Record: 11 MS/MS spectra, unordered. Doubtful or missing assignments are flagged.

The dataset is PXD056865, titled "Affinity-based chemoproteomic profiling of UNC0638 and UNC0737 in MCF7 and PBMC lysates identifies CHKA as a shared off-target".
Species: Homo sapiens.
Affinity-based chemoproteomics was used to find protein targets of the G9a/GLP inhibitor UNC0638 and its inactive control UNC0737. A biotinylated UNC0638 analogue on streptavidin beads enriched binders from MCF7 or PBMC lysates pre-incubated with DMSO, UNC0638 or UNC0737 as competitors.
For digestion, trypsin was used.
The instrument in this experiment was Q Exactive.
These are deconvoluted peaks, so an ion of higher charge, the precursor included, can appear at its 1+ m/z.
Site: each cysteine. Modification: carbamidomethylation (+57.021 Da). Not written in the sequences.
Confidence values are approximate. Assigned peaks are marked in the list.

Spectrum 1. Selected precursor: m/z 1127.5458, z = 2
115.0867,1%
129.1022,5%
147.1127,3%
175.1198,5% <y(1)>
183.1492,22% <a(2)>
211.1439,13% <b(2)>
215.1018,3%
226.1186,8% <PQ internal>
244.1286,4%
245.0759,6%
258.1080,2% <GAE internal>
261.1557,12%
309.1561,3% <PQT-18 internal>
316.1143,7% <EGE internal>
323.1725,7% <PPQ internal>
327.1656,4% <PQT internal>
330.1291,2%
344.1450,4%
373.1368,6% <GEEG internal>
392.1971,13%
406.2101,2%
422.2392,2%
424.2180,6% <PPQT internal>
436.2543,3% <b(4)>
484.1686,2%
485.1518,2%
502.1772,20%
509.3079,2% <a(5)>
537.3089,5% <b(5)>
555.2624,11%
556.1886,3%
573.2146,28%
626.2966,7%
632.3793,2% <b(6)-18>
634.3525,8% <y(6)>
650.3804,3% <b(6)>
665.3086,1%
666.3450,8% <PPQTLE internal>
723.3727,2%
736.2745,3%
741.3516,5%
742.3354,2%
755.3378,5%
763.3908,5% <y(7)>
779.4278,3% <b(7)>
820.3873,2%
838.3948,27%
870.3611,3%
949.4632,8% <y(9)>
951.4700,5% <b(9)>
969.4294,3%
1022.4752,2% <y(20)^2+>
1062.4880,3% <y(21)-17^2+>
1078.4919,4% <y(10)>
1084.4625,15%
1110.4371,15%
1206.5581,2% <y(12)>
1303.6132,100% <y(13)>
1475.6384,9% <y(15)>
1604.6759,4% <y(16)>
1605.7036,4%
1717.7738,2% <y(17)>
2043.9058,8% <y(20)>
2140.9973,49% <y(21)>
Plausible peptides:
* LPPQTLEGDPGAEGEEGTTTVR (0.99)
Elemental formula: C94H152N26O38
Backbone bonds with an ion: 13 of 21

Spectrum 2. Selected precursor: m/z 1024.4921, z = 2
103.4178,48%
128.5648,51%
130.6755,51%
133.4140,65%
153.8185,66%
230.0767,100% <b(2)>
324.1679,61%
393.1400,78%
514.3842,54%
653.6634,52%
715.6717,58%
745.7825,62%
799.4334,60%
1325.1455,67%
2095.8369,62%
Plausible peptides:
* NDPYKPHPHDLVGKDCR (0.60)
* other (0.40)

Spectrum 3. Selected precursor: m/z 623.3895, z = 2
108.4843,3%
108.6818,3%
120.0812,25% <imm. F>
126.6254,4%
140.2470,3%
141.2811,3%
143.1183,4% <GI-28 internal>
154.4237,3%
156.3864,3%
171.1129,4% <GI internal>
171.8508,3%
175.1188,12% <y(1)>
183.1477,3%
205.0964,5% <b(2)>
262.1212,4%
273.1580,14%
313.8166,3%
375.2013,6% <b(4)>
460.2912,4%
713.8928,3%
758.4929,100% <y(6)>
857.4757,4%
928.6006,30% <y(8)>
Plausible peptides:
* FGIGLPILFLR (0.99)
Elemental formula: C63H100N14O12
Backbone bonds with an ion: 5 of 10

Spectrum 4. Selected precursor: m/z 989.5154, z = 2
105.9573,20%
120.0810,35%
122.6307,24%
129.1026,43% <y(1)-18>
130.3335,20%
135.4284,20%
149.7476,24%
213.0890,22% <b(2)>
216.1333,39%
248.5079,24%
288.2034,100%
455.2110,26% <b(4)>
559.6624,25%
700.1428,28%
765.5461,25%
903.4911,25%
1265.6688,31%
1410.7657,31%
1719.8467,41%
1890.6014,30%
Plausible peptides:
* PDEIYGM(ox)IERLSPGTRK (0.60)
* other (0.40)

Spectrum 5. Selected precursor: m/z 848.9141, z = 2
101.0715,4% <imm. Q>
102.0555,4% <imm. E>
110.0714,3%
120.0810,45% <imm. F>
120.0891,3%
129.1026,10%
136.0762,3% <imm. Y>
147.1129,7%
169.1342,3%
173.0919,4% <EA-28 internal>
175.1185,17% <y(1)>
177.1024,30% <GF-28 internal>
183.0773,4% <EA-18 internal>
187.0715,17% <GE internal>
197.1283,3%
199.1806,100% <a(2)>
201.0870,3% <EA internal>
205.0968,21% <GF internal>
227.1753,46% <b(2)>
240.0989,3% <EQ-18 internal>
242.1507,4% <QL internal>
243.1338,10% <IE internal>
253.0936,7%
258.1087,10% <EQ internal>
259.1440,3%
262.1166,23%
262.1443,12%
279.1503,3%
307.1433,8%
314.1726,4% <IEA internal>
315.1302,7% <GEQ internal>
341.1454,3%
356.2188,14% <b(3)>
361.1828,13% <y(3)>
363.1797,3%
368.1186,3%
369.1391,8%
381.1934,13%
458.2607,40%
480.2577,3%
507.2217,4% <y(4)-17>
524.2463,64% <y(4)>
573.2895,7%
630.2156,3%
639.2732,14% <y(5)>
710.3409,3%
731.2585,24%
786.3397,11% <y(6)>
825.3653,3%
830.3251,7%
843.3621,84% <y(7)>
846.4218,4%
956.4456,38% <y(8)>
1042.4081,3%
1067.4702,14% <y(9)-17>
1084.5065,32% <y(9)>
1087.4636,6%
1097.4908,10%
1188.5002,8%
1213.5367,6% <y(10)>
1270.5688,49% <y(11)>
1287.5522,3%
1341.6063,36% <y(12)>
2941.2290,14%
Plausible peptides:
* LIEAGEQLGFDYGER (0.99)
Elemental formula: C75H113N19O26
Backbone bonds with an ion: 12 of 14

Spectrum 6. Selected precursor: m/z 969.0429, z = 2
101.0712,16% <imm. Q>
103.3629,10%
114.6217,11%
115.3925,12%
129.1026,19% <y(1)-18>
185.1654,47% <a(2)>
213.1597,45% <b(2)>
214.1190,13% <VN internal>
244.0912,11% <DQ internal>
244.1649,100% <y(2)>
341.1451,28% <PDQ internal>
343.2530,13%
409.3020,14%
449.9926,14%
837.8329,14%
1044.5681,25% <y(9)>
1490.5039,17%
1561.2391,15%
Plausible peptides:
* LVNPDQLLNEIMSILPK (0.60)
* other (0.40)

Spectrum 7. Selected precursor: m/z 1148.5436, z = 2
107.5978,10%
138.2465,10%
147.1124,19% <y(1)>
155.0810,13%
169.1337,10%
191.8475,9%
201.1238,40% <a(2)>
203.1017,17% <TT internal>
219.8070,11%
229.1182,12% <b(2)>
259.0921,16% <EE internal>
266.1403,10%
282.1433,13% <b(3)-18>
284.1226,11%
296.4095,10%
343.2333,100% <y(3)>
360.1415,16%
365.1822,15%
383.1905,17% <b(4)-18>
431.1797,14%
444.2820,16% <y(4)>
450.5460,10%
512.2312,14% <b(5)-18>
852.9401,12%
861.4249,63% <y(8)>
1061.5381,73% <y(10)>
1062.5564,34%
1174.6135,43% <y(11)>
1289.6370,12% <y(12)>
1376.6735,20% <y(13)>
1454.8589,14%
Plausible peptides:
* EVATEEFNSDISLSDNTTPVK (0.90)
Elemental formula: C97H154N24O40
Backbone bonds with an ion: 9 of 20

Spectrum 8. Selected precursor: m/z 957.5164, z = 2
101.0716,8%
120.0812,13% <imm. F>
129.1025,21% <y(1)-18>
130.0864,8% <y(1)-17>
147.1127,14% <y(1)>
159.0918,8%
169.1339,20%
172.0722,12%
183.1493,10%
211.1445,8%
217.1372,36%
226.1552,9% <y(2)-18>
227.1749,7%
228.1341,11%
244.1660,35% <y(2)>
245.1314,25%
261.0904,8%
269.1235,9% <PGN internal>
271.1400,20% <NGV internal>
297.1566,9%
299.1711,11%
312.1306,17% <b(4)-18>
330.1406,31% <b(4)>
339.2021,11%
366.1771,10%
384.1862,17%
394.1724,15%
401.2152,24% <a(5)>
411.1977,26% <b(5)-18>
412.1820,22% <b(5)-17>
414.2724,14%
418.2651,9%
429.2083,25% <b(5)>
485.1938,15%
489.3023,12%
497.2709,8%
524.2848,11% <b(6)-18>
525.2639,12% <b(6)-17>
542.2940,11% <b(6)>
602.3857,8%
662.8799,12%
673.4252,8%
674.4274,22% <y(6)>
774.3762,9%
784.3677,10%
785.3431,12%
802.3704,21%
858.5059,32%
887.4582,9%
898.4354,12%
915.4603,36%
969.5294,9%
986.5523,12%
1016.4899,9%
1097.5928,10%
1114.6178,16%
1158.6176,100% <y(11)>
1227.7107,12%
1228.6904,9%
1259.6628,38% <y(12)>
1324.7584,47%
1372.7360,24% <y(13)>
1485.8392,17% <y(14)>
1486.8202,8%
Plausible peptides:
* SANGVILTPGNTDGFLLPK (0.90)
Elemental formula: C86H140N22O27
Backbone bonds with an ion: 8 of 18

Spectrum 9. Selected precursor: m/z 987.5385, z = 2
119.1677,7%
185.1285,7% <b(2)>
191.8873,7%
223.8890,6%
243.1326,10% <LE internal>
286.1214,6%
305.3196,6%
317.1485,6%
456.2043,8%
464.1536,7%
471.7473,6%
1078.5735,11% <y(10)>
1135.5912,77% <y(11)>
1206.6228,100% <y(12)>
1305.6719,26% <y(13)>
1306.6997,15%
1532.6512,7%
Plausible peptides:
* LALEELVAGGPEAFAAFLR (0.90)
Elemental formula: C92H144N22O26
Backbone bonds with an ion: 5 of 18

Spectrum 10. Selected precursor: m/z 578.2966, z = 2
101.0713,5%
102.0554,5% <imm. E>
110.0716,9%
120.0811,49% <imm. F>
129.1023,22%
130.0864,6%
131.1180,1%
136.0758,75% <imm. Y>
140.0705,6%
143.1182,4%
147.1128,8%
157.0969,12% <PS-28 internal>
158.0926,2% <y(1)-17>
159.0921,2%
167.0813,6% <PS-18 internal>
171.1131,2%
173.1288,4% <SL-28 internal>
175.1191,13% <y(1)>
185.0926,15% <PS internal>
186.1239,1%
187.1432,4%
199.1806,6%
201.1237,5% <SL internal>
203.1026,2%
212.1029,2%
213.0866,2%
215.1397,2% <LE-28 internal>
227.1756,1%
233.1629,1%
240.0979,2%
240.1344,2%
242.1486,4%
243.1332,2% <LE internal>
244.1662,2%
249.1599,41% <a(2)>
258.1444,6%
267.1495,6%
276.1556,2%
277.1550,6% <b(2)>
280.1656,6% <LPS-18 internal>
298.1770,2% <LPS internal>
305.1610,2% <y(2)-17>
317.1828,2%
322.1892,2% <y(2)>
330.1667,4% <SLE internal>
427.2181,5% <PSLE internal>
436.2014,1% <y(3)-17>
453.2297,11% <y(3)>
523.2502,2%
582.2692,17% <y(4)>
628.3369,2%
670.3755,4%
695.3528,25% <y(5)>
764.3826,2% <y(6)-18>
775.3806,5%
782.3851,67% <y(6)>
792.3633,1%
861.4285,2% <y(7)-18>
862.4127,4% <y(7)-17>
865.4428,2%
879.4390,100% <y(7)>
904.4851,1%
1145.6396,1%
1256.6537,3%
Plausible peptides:
* YLPSLEMFR (0.99)
Elemental formula: C54H82N12O14S
Backbone bonds with an ion: 7 of 8

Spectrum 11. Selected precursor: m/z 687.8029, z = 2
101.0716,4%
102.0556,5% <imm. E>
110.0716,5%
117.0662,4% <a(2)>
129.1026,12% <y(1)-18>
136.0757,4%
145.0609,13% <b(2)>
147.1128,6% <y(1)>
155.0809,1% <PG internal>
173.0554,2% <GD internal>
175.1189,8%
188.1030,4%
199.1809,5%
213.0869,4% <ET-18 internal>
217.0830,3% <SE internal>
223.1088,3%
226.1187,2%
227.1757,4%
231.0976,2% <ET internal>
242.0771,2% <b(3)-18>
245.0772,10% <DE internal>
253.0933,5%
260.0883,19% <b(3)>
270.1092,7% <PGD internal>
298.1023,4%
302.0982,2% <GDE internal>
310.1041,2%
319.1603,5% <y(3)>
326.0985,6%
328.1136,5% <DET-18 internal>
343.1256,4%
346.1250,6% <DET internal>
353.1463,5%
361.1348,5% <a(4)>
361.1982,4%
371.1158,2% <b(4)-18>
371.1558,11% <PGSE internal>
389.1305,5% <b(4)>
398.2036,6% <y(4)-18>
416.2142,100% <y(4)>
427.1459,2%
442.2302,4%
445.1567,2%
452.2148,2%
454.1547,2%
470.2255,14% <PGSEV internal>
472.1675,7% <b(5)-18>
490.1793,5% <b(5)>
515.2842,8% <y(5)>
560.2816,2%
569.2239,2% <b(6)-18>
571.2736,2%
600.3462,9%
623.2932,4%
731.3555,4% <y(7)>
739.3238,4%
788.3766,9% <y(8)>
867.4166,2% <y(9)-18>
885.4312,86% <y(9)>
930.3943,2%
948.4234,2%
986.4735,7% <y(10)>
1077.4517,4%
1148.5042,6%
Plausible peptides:
* SGDETPGSEVPGDK (0.99)
Elemental formula: C55H87N15O26
Backbone bonds with an ion: 10 of 13